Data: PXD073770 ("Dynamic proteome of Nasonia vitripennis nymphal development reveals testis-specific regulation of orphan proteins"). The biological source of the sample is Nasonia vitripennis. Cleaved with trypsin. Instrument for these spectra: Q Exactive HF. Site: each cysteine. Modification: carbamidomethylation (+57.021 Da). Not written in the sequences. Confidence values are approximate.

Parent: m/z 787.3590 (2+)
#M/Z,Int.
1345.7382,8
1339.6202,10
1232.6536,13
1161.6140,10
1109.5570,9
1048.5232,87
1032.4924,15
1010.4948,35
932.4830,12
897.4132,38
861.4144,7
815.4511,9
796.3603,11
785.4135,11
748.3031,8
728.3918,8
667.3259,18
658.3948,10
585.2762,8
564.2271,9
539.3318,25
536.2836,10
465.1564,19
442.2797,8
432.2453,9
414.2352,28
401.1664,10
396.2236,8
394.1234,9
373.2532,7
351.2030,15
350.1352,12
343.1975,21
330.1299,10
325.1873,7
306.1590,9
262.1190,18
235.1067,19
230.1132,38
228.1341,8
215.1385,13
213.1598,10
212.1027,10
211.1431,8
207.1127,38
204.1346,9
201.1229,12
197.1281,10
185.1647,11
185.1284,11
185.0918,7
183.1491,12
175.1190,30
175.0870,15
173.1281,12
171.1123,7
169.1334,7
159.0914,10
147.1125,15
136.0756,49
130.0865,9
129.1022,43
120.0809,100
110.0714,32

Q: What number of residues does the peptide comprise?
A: It contains 14 residues.

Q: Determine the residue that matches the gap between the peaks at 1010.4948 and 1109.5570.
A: The spacing comes out at 99.0622. That corresponds to valine (V), residue mass 99.0684.

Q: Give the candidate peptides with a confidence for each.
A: AYDDVITEMGQFGK, 90%

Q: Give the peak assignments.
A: imm. F 120.0809, y1-18 129.1022, y1-17 130.0865, imm. Y 136.0756, y1 147.1125, y2 204.1346, a2 207.1127, b2 235.1067, internal DDV 330.1299, b3 350.1352, y3 351.2030, internal YDD 394.1234, b4 465.1564, y5 536.2836, b5 564.2271, y6 667.3259, y7 796.3603, y8 897.4132, y9 1010.4948, y10 1109.5570, y12 1339.6202

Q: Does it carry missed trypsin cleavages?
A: None present.

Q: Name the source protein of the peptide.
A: Major facilitator superfamily (MFS) profile domain-containing protein (100124063, A0A7M7HA26), residues 2 to 15.